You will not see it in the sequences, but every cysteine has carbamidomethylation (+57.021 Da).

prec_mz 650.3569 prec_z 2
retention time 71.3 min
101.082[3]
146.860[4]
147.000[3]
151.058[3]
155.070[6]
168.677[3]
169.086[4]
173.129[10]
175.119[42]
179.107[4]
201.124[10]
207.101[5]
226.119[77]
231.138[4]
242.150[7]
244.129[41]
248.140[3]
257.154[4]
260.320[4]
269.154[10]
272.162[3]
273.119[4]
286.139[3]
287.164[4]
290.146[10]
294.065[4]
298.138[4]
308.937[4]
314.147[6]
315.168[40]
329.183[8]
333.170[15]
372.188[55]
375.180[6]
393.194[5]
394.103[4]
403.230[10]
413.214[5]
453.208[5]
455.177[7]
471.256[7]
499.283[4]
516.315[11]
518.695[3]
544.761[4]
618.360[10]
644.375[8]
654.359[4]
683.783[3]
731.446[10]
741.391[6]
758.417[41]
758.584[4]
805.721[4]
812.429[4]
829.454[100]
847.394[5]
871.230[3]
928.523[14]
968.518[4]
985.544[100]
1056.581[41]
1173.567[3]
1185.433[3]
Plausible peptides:
#1 (carb)-SLAGVANQLLDR 99%
Modifications: carbamylation on the N-terminus
Share of listed intensity explained: 75%
Protein match: Band 3 anion transport protein (SLC4A1, P02730)
Residues: 127-138
Protein's organism: Homo sapiens
Measured neutral mass: 1298.699 Da
What each peak is:
101.082[3] (?)
146.860[4] (?)
147.000[3] (?)
151.058[3] (?)
155.070[6] (?)
168.677[3] (?)
169.086[4] (?)
173.129[10] (?)
175.119[42] (y(1))
179.107[4] (?)
201.124[10] (?)
207.101[5] (?)
226.119[77] (b(2)-H2O)
231.138[4] (?)
242.150[7] (internal QL)
244.129[41] (b(2))
248.140[3] (?)
257.154[4] (?)
260.320[4] (?)
269.154[10] (?)
272.162[3] (?)
273.119[4] (y(2)-NH3)
286.139[3] (?)
287.164[4] (?)
290.146[10] (y(2))
294.065[4] (?)
298.138[4] (?)
308.937[4] (?)
314.147[6] (internal ANQ)
315.168[40] (b(3))
329.183[8] (?)
333.170[15] (?)
372.188[55] (b(4))
375.180[6] (?)
393.194[5] (?)
394.103[4] (?)
403.230[10] (y(3))
413.214[5] (internal VANQ)
453.208[5] (?)
455.177[7] (?)
471.256[7] (b(5))
499.283[4] (y(4)-NH3)
516.315[11] (y(4))
518.695[3] (?)
544.761[4] (?)
618.360[10] (?)
644.375[8] (y(5))
654.359[4] (?)
683.783[3] (?)
731.446[10] (?)
741.391[6] (y(6)-NH3)
758.417[41] (y(6))
758.584[4] (?)
805.721[4] (?)
812.429[4] (y(7)-NH3)
829.454[100] (y(7))
847.394[5] (?)
871.230[3] (?)
928.523[14] (y(8))
968.518[4] (y(9)-NH3)
985.544[100] (y(9))
1056.581[41] (y(10))
1173.567[3] (?)
1185.433[3] (?)

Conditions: The analysed material came from Homo sapiens. Sample details: clinical group: histologically normal; time: adult; material: kidney; extract: basic reversed-phase peptide fractionation; method: basic reversed-phase fractionation, LTQ Orbitrap Velos; fraction: 16. Fragmentation = HCD.